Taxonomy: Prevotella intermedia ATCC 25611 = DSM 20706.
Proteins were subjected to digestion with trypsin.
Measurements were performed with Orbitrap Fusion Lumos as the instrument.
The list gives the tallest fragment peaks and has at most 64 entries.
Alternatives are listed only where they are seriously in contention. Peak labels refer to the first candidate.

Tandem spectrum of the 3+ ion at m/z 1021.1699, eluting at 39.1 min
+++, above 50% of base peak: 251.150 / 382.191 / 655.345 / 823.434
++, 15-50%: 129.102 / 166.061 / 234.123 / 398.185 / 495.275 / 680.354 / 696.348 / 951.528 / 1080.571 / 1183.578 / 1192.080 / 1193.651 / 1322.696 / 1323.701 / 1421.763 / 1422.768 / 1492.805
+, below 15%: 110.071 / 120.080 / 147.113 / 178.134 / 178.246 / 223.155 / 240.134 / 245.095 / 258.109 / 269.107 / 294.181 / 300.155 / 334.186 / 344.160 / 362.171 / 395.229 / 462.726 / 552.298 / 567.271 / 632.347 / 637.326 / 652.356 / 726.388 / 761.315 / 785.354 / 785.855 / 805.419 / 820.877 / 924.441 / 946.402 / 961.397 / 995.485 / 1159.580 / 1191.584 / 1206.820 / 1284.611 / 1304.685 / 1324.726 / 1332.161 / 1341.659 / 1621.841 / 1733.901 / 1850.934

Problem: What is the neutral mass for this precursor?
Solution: A neutral mass of 3060.488 Da follows from (m/z − 1.00728) × 3.

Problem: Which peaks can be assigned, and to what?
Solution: 147.113 y1 | 294.181 y2 | 395.229 y3 | 655.345 y5 | 726.388 y6 | 823.434 y7 | 951.528 y8 | 1080.571 y9 | 1193.651 y10 | 1322.696 y11 | 1421.763 y12 | 1492.805 y13 | 1621.841 y14 | 1191.584 y21 2+ | 251.150 b2 | 382.191 b3 | 495.275 b4 | 552.298 b5 | 680.354 b6 | 924.441 b8 | 462.726 b8 2+ | 995.485 b9 | 785.354 b14 2+ | 820.877 b15 2+ | 129.102 y1-H2O | 805.419 y7-H2O | 1304.685 y11-H2O | 1159.580 y21-CH4SO 2+ | 1332.161 y24-NH3 2+ | 223.155 a2 | 652.356 a6 | 245.095 PM[Oxidation] internal | 258.109 QE internal | 269.107 HM internal | 300.155 EAV internal | 344.160 PYT-H2O internal | 362.171 PYT internal | 110.071 imm(H) | 120.080 imm(F) | 785.855 b14 2+ isotope | 1192.080 y21 2+ isotope | 1323.701 y11 isotope | 1422.768 y12 isotope

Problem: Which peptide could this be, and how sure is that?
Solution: IHMLGQPM[Oxidation]ASETQEAVELEKPAPYTFK
Probability correct: 99%
Other contenders: none found

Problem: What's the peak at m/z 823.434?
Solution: At m/z 823.434 the ion is y7, which denotes the last 7 residues (PAPYTFK), charge 1+.

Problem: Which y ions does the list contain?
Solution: y1, y2, y3, y5, y6, y7, y8, y9, y10, y11, y12, y13, y14 and y21.